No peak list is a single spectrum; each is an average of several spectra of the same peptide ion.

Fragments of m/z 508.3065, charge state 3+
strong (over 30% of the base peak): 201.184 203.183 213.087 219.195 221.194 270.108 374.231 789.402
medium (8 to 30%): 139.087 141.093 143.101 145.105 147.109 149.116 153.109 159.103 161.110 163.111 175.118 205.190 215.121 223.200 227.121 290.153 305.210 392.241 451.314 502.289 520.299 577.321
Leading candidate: [iTRAQ8plex]-SQGPDLLGK[iTRAQ8plex]
Confidence: very high
Other contenders: none
Modified residues: an iTRAQ 8-plex tag on the N-terminus and an iTRAQ 8-plex tag on K9
Chemical formula: C53[13C]14H115N17[15N]2O20
Intensity explained: 26%
Bonds covered: 5 of 8
Order not fixed by the main ion series: P4-D5, L6-G8
Peak assignments:
789.402 b5
270.108 GPD internal
392.241 b1
577.321 b3
451.314 y1
520.299 b2
305.210 tag ion

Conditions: The sample under study is from Arabidopsis thaliana. These are HCD spectra.